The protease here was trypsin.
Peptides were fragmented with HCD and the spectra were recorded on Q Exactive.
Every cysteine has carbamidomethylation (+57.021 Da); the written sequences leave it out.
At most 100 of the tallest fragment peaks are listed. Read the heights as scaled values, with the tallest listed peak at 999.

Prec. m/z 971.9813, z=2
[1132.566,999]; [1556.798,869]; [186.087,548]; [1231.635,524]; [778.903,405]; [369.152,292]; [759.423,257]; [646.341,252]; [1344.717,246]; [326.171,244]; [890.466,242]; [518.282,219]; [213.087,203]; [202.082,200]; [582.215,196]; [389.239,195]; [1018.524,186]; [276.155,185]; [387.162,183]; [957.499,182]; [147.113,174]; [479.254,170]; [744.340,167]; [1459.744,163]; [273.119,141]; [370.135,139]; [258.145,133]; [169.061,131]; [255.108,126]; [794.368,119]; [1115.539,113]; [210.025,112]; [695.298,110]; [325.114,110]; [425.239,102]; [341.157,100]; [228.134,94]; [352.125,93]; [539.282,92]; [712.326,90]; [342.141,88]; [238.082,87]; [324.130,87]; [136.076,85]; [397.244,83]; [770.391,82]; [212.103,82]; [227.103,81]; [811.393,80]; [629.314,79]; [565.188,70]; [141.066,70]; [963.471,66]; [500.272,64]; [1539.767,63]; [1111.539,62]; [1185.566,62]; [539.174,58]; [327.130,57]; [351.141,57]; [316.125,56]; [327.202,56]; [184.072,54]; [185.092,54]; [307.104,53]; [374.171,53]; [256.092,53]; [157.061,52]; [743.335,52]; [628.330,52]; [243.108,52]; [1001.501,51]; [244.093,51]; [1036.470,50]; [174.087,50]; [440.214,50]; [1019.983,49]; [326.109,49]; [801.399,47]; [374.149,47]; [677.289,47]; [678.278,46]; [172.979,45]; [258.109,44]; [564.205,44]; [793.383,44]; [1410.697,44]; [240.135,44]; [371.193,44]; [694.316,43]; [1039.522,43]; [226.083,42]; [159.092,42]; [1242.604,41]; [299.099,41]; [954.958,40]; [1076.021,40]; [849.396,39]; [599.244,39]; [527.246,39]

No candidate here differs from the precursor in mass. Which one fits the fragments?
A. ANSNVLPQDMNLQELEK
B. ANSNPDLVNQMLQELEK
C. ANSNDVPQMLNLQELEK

Answer: B

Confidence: near certain
Annotated peaks:
m/z 147.113: y1+
m/z 169.061: b2-NH3+
m/z 174.087: internal NS-CO
m/z 184.072: internal NS-H2O
m/z 185.092: internal PD-CO
m/z 186.087: b2+
m/z 202.082: internal NS
m/z 212.103: internal NP
m/z 213.087: internal PD
m/z 243.108: internal NQ
m/z 255.108: b3-H2O+
m/z 256.092: b3-NH3+
m/z 258.109: internal QE
m/z 258.145: y2-H2O+
m/z 273.119: b3+
m/z 276.155: y2+
m/z 316.125: internal NSN
m/z 326.171: internal PDL
m/z 327.130: internal NPD
m/z 327.202: internal LVN
m/z 369.152: b4-H2O+
m/z 370.135: b4-NH3+
m/z 371.193: internal LQE
m/z 374.149: internal NQM
m/z 387.162: b4+
m/z 389.239: y3+
m/z 425.239: internal PDLV
m/z 440.214: internal NPDL
m/z 500.272: y4-H2O+
m/z 518.282: y4+
m/z 539.282: internal PDLVN
m/z 582.215: b6-NH3+
m/z 599.244: b6+
m/z 628.330: y5-H2O+
m/z 629.314: y5-NH3+
m/z 646.341: y5+
m/z 694.316: b7-H2O+
m/z 695.298: b7-NH3+
m/z 712.326: b7+
m/z 759.423: y6+
m/z 770.391: y13-NH3++
m/z 778.903: y13++
m/z 793.383: b8-H2O+
m/z 794.368: b8-NH3+
m/z 811.393: b8+
m/z 890.466: y7+
m/z 963.471: precursor-NH3++
m/z 1001.501: y8-NH3+
m/z 1018.524: y8+
m/z 1036.470: b10-NH3+
m/z 1115.539: y9-NH3+
m/z 1132.566: y9+
m/z 1231.635: y10+
m/z 1344.717: y11+
m/z 1459.744: y12+
m/z 1539.767: y13-NH3+
m/z 1556.798: y13+